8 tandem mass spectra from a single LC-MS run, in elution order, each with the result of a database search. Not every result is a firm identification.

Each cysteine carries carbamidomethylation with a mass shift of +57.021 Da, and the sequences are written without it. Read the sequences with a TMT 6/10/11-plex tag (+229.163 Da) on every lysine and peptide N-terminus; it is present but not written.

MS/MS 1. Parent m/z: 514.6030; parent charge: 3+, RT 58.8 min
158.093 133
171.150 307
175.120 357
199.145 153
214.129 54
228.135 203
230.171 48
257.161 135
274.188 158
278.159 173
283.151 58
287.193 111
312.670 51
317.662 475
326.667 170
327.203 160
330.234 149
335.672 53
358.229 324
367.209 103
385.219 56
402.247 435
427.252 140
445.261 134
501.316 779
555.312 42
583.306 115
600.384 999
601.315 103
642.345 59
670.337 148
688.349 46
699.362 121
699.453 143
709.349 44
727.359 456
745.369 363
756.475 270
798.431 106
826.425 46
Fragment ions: [(175.120, "y1 +R"), (274.188, "y2 +V"), (402.247, "y3 +Q"), (501.316, "y4 +V"), (600.384, "y5 +V"), (699.453, "y6 +V"), (756.475, "y7 +G"), (287.193, "b1 +G"), (358.229, "b2 +A"), (445.261, "b3 +S"), (158.093, "y1-NH3"), (257.161, "y2-NH3"), (385.219, "y3-NH3"), (427.252, "b3-H2O"), (601.315, "b5-H3PO4"), (688.349, "b6-H3PO4"), (745.369, "b7-H3PO4"), (330.234, "a2"), (171.150, "int. VV-CO"), (199.145, "int. VV"), (228.135, "int. VQ"), (327.203, "int. VVQ"), (230.171, "intact tag")]
Top hit: GASS[Phospho]SSGVVVQVR
Assignment confidence: 40%
Other possibilities: GASSS[Phospho]SGVVVQVR (confidence 25%); GAS[Phospho]SSSGVVVQVR (confidence 15%); GASSSS[Phospho]GVVVQVR (confidence 15%)
The peaks do not settle the modification site.
Measured neutral mass: 1540.787 Da

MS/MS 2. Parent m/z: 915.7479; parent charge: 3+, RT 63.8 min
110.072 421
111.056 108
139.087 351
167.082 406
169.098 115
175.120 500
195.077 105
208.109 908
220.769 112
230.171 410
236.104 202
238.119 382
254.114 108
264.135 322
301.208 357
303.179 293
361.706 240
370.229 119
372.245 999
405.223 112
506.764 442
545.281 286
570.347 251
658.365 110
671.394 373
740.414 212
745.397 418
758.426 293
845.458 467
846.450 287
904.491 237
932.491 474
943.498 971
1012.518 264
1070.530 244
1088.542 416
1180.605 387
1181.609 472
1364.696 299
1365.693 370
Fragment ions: [(175.120, "y1 +R"), (303.179, "y3 +GA"), (545.281, "y5 +NQ"), (658.365, "y6 +L"), (745.397, "y7 +S"), (846.450, "y8 +T"), (943.498, "y9 +P"), (301.208, "b1 +A"), (372.245, "b2 +A"), (570.347, "b4 +PT"), (671.394, "b5 +T"), (758.426, "b6 +S"), (845.458, "b7 +S"), (932.491, "b8 +S"), (1012.518, "y10-H3PO4"), (506.764, "y10-H3PO4^2"), (1180.605, "y12-H3PO4"), (1364.696, "y14-H3PO4"), (740.414, "b6-H2O"), (1088.542, "b10-H3PO4"), (904.491, "a8"), (169.098, "int. AP"), (230.171, "intact tag"), (1181.609, "y12-H3PO4+i"), (1365.693, "y14-H3PO4+i")]
Top hit: AAPTTSSSSS[Phospho]PPSPAS[Phospho]PTSLNQGAR
Assignment confidence: 80%
Other possibilities: AAPTTSSSS[Phospho]SPPSPAS[Phospho]PTSLNQGAR (confidence 15%)
The peaks do not settle the modification site.
Measured neutral mass: 2744.222 Da

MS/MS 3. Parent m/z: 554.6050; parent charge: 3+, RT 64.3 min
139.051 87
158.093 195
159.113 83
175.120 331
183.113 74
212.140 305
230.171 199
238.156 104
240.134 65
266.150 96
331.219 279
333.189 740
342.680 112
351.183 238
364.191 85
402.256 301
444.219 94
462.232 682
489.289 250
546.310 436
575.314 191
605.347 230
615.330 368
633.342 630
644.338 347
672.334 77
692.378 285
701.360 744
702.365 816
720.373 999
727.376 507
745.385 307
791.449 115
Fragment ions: [(175.120, "y1 +R"), (333.189, "y3 +GT"), (462.232, "y4 +E"), (575.314, "y5 +L"), (331.219, "b1 +T"), (402.256, "b2 +A"), (489.289, "b3 +S"), (546.310, "b4 +G"), (633.342, "b5 +S"), (720.373, "b6 +S"), (158.093, "y1-NH3"), (444.219, "y4-H2O"), (644.338, "y6-H3PO4"), (745.385, "y7-H3PO4"), (615.330, "b5-H2O"), (702.365, "b6-H2O"), (605.347, "a5"), (692.378, "a6"), (230.171, "intact tag")]
Top hit: TASGSSVTS[Phospho]LEGTR
Assignment confidence: 90%
Other possibilities: TASGSSVT[Phospho]SLEGTR (confidence 5%)
The peaks do not settle the modification site.
Formula: C61[13C]4H114N18[15N]O29P | Measured neutral mass: 1660.793 Da | Order not fixed by the main ion series: V7-S9, G12-T13

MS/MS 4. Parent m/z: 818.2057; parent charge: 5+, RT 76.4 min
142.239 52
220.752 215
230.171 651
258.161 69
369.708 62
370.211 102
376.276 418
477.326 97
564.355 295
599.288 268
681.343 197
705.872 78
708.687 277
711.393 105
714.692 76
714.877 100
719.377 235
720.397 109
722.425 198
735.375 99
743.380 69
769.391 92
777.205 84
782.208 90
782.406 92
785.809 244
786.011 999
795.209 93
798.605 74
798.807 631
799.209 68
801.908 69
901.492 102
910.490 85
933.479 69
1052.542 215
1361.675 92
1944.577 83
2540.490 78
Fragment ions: [(376.276, "y1 +K"), (477.326, "y2 +T"), (564.355, "y3 +S"), (722.425, "y5 +SA"), (1052.542, "y8 +NTD"), (1361.675, "y11 +PPD"), (681.343, "y11^2"), (933.479, "y13^2 +M[Oxidation]K"), (258.161, "b2^2 +ER"), (901.492, "y13-CH4SO^2"), (369.708, "b5-H3PO4^2"), (599.288, "b10-H3PO4^2"), (798.605, "parent-H3PO4^5"), (230.171, "intact tag")]
Top hit: ERPGS[Phospho]TGEGDLVSLRENDM[Oxidation]KPPDNTDSASTK
Assignment confidence: 80%
Other possibilities: ERPGST[Phospho]GEGDLVSLRENDM[Oxidation]KPPDNTDSASTK (confidence 10%)
The peaks do not settle the modification site.
Measured neutral mass: 4085.992 Da

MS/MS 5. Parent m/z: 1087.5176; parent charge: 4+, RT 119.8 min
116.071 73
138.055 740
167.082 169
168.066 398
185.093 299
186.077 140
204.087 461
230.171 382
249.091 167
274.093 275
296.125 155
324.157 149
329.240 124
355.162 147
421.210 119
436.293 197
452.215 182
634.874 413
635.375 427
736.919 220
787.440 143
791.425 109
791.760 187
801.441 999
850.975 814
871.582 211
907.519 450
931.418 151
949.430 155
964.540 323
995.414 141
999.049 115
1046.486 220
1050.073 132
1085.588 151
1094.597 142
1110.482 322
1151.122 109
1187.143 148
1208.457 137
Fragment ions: [(116.071, "y1 +P"), (1208.457, "y10"), (329.240, "b1 +V"), (871.582, "b5"), (436.293, "b5^2"), (634.874, "b10^2"), (736.919, "b12^2 +FG"), (801.441, "b13^2 +E"), (850.975, "b14^2 +V"), (907.519, "b15^2 +L"), (964.540, "b16^2 +N"), (1151.122, "b20^2"), (185.093, "y2-H3PO4"), (1110.482, "y10-H3PO4"), (999.049, "b17-H2O^2"), (1050.073, "b18-NH3^2"), (1085.588, "b19-NH3^2"), (249.091, "int. TM[Oxidation]"), (324.157, "int. EPP"), (355.162, "int. PEQ"), (421.210, "int. EPPP"), (452.215, "int. PPEQ"), (230.171, "intact tag"), (635.375, "b10^2+i")]
Top hit: VGGAKPAGGDFGEVLNSTANATSTM[Oxidation]TTEPPPEQM[Oxidation]TES[Phospho]P
Assignment confidence: 65%
Other possibilities: VGGAKPAGGDFGEVLNSTANATSTM[Oxidation]TTEPPPEQM[Oxidation]T[Phospho]ESP (confidence 10%)
The peaks do not settle the modification site.
Measured neutral mass: 4346.041 Da

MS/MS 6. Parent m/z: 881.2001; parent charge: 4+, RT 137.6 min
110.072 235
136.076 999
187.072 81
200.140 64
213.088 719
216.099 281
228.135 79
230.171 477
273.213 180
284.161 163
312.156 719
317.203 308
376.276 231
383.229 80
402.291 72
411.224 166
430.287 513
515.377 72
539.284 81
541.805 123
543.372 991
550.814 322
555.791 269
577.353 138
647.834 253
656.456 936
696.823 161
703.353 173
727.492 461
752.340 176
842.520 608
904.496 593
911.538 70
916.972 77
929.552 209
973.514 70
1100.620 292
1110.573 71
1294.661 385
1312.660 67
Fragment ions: [(376.276, "y1 +K"), (577.353, "y3 +NS"), (904.496, "y6 +PTE"), (696.823, "y10^2"), (317.203, "b1 +S"), (430.287, "b2 +L"), (543.372, "b3 +L"), (656.456, "b4 +L"), (727.492, "b5 +A"), (842.520, "b6 +D"), (929.552, "b7 +S"), (1100.620, "b9 +NG"), (973.514, "y7-H3PO4"), (1110.573, "y8-H3PO4"), (555.791, "y8-H3PO4^2"), (1294.661, "y10-H3PO4"), (647.834, "y10-H3PO4^2"), (752.340, "y11-NH3^2"), (916.972, "y15-H3PO4^2"), (911.538, "b7-H2O"), (402.291, "a2"), (515.377, "a3"), (187.072, "int. AD"), (200.140, "int. NL-CO"), (213.088, "int. PD"), (216.099, "int. TN"), (228.135, "int. NL"), (312.156, "int. PDV"), (411.224, "int. PDVV"), (539.284, "int. PDVVQ"), (110.072, "immonium H"), (136.076, "immonium Y"), (230.171, "intact tag")]
Top hit: SLLLADSNGYTNLPDVVQPSHS[Phospho]PTENSK
Assignment confidence: 99%
Formula: C144[13C]8H244N37[15N]2O54P | Measured neutral mass: 3520.771 Da | Order not fixed by the main ion series: N8-G9, Y10-Q18, P19-S22, P23-E25, N26-S27

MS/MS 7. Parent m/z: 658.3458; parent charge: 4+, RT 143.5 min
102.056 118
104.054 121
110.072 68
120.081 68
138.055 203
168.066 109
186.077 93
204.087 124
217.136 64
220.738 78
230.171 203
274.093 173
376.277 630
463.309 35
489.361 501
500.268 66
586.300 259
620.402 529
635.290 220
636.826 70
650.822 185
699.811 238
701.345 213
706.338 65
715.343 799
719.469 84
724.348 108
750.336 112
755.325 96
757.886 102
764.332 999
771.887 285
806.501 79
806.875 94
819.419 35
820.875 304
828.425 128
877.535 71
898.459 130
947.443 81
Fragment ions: [(376.277, "y1 +K"), (489.361, "y2 +I"), (620.402, "y3 +M"), (719.469, "y4 +V"), (806.501, "y5 +S"), (877.535, "y6 +A"), (635.290, "b9^2"), (699.811, "b10^2 +E"), (764.332, "b11^2 +E"), (820.875, "b12^2 +I"), (500.268, "b3-H3PO4"), (586.300, "b9-H3PO4^2"), (650.822, "b10-H3PO4^2"), (715.343, "b11-H3PO4^2"), (755.325, "b11-H2O^2"), (771.887, "b12-H3PO4^2"), (828.425, "b13-H3PO4^2"), (947.443, "b15-H2O^2"), (102.056, "immonium E"), (104.054, "immonium M"), (230.171, "intact tag")]
Top hit: S[Phospho]NSGRELTDEEILASVMIK
Assignment confidence: 70%
Other possibilities: SNS[Phospho]GRELTDEEILASVMIK (confidence 20%); SNSGRELT[Phospho]DEEILASVMIK (confidence 10%)
The peaks do not settle the modification site.
Measured neutral mass: 2629.354 Da

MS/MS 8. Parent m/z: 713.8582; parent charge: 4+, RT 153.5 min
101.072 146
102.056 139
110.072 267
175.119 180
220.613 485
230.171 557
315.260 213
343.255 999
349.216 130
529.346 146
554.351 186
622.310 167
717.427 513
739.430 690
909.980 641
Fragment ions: [(175.119, "y1 +R"), (529.346, "y4 +IQI"), (717.427, "y6 +ST"), (343.255, "b1 +I"), (554.351, "b3 +PN"), (739.430, "b5 +AN"), (315.260, "a1"), (101.072, "immonium Q"), (102.056, "immonium E"), (110.072, "immonium H"), (230.171, "intact tag")]
Top hit: IPNANVS[Phospho]GSHRGS[Phospho]VQELSTIQIR
Assignment confidence: 30%
Other possibilities: IPNANVS[Phospho]GS[Phospho]HRGSVQELSTIQIR (confidence 30%); IPNANVSGS[Phospho]HRGS[Phospho]VQELSTIQIR (confidence 20%)
The peaks do not settle the modification site.
Measured neutral mass: 2851.404 Da

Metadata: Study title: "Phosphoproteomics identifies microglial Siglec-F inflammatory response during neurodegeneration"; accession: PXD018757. Sample from Mus musculus. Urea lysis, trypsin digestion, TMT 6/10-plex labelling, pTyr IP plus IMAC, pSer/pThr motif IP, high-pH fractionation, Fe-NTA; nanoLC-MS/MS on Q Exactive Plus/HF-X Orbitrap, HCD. The digestion used trypsin. Peptide fragmentation: HCD.